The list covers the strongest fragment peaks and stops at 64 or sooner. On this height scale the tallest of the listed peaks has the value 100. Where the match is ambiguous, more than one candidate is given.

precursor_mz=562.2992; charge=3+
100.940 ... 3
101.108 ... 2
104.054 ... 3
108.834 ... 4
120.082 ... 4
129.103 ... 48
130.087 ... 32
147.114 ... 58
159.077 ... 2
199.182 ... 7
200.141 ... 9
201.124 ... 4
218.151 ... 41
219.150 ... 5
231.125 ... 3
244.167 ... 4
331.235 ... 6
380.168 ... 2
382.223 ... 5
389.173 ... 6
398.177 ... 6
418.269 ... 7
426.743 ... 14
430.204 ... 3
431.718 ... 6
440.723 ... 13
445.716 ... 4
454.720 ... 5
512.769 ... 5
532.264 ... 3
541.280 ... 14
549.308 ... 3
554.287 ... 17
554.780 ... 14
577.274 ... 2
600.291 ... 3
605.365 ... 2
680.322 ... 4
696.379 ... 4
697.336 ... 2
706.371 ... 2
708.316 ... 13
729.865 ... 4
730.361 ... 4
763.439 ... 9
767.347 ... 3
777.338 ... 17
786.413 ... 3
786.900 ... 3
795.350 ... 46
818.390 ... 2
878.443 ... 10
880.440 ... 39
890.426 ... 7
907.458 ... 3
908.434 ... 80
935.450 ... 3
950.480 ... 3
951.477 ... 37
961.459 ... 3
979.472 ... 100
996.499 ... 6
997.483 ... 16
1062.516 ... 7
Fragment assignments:
147.114 y1
244.167 y2
818.390 y8
1062.516 y10
600.291 y11++
729.865 y13++
129.103 y1-H2O
130.087 y1-NH3
605.365 b5-H2O
199.182 a2
101.108 imm K
104.054 imm M
120.082 imm F
730.361 y13++ M+1
Matches:
#1 LLMKHPFDTTADAPK (prob. 0.99)
Matched intensity: 23% | Cleavages seen: 6 of 14 | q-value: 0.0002 | Protein match: Alpha/beta hydrolase (C3Y92_19250, A0A4P6HUS7) | Neutral mass: 1683.876 Da

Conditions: Sample conditions: material: cells; genotype: wild type; treatment: electron donor: ethanol; dose: 20 mM; medium: sulfate basal medium with cobalt and vitamin B12; time: mid-exponential phase. Digestion enzyme: trypsin. Tandem mass spectra were obtained on Orbitrap Exploris 480 by means of HCD fragmentation.